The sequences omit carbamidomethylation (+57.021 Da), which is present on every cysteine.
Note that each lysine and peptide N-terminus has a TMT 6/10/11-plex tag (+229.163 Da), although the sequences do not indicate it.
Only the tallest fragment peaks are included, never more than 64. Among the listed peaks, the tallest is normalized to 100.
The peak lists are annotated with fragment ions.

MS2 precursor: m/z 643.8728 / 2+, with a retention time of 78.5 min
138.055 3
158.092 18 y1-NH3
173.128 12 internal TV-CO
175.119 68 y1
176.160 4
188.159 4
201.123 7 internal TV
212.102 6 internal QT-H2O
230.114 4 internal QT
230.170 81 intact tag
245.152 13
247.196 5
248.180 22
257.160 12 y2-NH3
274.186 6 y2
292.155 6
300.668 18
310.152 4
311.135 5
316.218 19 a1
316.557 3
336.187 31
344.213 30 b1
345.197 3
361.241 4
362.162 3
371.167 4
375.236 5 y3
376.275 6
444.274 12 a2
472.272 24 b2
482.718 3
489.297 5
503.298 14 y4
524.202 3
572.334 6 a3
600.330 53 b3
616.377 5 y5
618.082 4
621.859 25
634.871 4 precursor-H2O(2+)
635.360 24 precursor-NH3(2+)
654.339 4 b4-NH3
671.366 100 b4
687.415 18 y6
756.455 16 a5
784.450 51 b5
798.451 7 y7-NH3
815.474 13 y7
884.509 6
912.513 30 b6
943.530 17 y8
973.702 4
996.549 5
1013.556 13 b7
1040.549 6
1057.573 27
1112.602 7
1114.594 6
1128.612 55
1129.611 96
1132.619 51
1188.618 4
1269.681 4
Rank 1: NQQAIQTVR, probability 0.99
Molecular formula: C51[13C]4H96N17[15N]O17
Mass error: +0.4 ppm
Share of listed intensity explained: 60%
Backbone bonds with an ion: 8 of 8
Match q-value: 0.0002
Species: Homo sapiens
Order taken from the database: none

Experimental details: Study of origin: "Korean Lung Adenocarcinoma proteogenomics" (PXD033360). The sample is from Homo sapiens. Experimental condition: material: lung tissue; clinical group: never-smoker lung adenocarcinoma without EGFR or ALK alteration; extract: tryptic peptides, high-pH reversed-phase fraction, global proteome; fraction: 3. Digestion enzyme: trypsin. The peptide ions were fragmented by HCD; the mass spectrometer was Q Exactive.